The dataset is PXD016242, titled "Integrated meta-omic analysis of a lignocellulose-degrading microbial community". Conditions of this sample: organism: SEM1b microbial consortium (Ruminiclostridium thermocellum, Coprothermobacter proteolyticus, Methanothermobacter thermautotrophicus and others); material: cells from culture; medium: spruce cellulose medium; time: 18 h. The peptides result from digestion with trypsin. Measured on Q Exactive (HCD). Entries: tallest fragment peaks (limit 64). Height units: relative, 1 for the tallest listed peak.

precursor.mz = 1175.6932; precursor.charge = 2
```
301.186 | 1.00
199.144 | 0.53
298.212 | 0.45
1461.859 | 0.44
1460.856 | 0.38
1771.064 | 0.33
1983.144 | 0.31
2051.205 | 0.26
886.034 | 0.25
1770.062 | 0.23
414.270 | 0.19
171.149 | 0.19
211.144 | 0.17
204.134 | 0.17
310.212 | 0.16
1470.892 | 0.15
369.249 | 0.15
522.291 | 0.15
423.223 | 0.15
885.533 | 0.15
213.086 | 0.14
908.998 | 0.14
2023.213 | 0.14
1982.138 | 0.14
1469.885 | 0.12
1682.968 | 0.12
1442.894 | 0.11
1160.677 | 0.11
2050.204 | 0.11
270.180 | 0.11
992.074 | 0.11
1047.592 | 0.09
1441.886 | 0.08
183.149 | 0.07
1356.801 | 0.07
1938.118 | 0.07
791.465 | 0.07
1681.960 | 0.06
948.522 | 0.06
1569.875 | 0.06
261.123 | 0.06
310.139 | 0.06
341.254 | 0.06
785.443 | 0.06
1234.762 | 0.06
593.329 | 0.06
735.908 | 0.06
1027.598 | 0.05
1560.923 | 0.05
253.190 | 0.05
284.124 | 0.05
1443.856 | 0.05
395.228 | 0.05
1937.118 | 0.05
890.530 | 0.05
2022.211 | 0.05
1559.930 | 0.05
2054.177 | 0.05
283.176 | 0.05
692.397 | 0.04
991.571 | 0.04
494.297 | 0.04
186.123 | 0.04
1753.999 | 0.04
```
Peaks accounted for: 204.134 (y(2) +GK) | 301.186 (y(3) +P) | 414.270 (y(4) +L) | 1234.762 (y(12)) | 1460.856 (y(14) +PE) | 1559.930 (y(15) +V) | 1770.062 (y(17) +PL) | 885.533 (y(17)^2+) | 1982.138 (y(19) +PD) | 991.571 (y(19)^2+) | 199.144 (b(2) +VV) | 298.212 (b(3) +V) | 369.249 (b(4) +A) | 791.465 (b(8)) | 890.530 (b(9) +V) | 1937.118 (b(19)) | 2050.204 (b(20) +L) | 186.123 (y(2)-18) | 283.176 (y(3)-18) | 171.149 (a(2)) | 341.254 (a(4)) | 2022.211 (a(20)) | 183.149 (internal PL-28) | 211.144 (internal PL) | 213.086 (internal PD) | 270.180 (internal VVA) | 284.124 (internal APD) | 310.139 (internal PDP) | 310.212 (internal PLV) | 423.223 (internal PDPL) | 522.291 (internal PDPLV) | 593.329 (internal PLVPEG) | 886.034 (y(17)^2+ M+1) | 1461.859 (y(14) M+1) | 1560.923 (y(15) M+1) | 1771.064 (y(17) M+1) | 1938.118 (b(19) M+1) | 1983.144 (y(19) M+1) | 2051.205 (b(20) M+1)
Potential peptides: {"VVVAPDPLVPEGRPNLLAVLPGK": "very likely, 90%"}
Calculated mass: 2349.3784 Da
Bonds covered: 10 of 22
Protein: Succinyl-diaminopimelate desuccinylase (COPRO5265_0246, B5Y767)
Protein's organism: Coprothermobacter proteolyticus
Neutral mass: 2349.372 Da